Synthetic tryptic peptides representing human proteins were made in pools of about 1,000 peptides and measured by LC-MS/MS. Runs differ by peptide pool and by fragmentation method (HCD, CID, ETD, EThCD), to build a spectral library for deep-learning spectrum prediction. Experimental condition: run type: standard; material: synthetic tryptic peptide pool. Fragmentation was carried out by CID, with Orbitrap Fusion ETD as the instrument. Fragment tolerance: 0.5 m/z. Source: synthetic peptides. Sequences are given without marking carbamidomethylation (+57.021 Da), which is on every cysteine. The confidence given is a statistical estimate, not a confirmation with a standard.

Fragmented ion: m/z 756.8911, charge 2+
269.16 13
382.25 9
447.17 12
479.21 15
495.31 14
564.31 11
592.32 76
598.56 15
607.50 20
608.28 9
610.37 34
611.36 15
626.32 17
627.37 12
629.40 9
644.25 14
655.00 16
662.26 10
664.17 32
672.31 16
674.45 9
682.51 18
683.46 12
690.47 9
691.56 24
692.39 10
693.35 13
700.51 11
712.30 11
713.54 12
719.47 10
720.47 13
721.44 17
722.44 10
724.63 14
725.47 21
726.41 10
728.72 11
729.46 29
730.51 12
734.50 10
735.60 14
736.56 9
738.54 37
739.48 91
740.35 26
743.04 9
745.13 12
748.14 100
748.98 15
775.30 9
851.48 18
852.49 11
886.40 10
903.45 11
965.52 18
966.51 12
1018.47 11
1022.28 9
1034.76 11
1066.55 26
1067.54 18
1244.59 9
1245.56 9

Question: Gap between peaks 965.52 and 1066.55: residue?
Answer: The difference is 101.03, which corresponds to threonine (T), residue mass 101.05.

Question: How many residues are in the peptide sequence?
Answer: Number of residues: 13.

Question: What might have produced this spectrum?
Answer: ADIM[Oxidation]TNLQDIIHL - confident, 99%

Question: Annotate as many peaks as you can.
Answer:
  269.16 y2
  382.25 y3
  447.17 b4
  495.31 y4
  592.32 y5-H2O
  607.50 y10^2
  610.37 y5
  611.36 y5 M+1
  644.25 b6-H2O
  662.26 b6
  664.17 y11^2
  721.44 y12^2 or y6-NH3
  738.54 y6
  748.14 prec-H2O^2
  775.30 b7
  851.48 y7
  852.49 y7 M+1
  886.40 b8-NH3
  903.45 b8
  965.52 y8
  966.51 y8 M+1
  1018.47 b9
  1066.55 y9
  1067.54 y9 M+1
  1244.59 b11
  1245.56 b11 M+1

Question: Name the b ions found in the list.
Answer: b4, b6, b7, b8, b9 and b11.

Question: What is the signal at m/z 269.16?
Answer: m/z: 269.16 | Ion: y2 | Description: the last 2 residues (HL), charge 1+